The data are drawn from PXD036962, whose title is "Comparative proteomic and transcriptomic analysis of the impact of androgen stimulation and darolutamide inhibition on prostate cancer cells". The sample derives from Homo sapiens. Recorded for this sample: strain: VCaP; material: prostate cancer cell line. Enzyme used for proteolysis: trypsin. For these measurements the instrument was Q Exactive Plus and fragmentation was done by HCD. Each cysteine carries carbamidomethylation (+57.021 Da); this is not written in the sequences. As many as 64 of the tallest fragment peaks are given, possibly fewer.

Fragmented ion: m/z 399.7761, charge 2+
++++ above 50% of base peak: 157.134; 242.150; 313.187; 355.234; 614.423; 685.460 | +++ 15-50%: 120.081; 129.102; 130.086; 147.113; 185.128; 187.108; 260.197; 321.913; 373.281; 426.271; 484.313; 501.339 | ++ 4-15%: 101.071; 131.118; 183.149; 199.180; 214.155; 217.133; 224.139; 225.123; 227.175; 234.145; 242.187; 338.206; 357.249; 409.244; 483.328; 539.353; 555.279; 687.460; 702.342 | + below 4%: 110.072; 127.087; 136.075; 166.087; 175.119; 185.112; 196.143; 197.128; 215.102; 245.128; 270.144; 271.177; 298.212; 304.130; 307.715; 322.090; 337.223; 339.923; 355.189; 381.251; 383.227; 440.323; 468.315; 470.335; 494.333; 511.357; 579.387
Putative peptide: LAIQLLK (fairly high)
PTMs: none
Calculated monoisotopic mass: 797.5375 Da
Mass error: +0.2 ppm
Backbone bonds with an ion: 6 of 6
Peak annotations: 147.113 [y1], 260.197 [y2], 373.281 [y3], 501.339 [y4], 614.423 [y5], 307.715 [y5++], 685.460 [y6], 185.128 [b2], 298.212 [b3], 426.271 [b4], 539.353 [b5], 129.102 [y1-H2O], 130.086 [y1-NH3], 242.187 [y2-H2O], 483.328 [y4-H2O], 484.313 [y4-NH3], 409.244 [b4-NH3], 157.134 [a2], 511.357 [a5], 199.180 [internal LL-CO], 214.155 [internal IQ-CO], 227.175 [internal LL], 242.150 [internal IQ], 313.187 [internal AIQ], 355.234 [internal IQL], 468.315 [internal IQLL], 101.071 [imm. Q]